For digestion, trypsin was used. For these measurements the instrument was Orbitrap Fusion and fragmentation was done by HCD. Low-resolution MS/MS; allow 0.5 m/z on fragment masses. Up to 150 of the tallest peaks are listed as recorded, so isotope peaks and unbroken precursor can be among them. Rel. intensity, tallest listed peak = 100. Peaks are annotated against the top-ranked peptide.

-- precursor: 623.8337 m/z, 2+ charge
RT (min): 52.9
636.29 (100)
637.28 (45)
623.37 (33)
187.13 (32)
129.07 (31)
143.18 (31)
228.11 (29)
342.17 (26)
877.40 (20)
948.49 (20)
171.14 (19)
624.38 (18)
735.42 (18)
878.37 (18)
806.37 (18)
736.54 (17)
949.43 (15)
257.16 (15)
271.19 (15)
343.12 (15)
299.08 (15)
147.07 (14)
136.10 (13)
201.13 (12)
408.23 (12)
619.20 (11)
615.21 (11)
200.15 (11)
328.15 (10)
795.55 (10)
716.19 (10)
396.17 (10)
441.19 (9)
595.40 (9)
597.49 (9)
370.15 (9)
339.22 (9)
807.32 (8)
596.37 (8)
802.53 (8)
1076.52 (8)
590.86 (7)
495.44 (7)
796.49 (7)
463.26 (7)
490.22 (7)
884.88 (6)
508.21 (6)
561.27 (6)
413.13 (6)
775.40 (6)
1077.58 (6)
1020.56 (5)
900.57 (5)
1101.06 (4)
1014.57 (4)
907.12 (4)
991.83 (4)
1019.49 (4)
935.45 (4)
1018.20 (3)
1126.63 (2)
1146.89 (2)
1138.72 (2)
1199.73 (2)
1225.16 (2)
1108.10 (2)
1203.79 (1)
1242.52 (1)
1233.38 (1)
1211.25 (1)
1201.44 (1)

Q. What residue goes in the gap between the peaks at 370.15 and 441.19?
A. Difference 71.04, in line with alanine (A) (residue mass 71.04).

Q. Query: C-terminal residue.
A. Lysine, K.

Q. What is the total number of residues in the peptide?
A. It has 13 residues.

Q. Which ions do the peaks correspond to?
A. y1 +K 147.07, y3 +NF 408.23, y5 +PM 636.29, y6 +V 735.42, y7 +A 806.37, y8 +A 877.40, y9 +A 948.49, y10 +A 1019.49, y11 +G 1076.52, y12^2 +I 595.40, b2 +GI 171.14, b3 +G 228.11, b4 +A 299.08, b5 +A 370.15, b6 +A 441.19, y1-18 129.07, y5-17 619.20, b11-18 935.45, a2 143.18, a3 200.15, a4 271.19, a5 342.17, a6 413.13, y5 M+1 637.28, y7 M+1 807.32, y11 M+1 1077.58

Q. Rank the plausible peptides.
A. GIGAAAAVPMNFK [99%]

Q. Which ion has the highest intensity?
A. The peak at m/z 636.29 is assigned to y5, which represents the last 5 residues (PMNFK), charge 1+.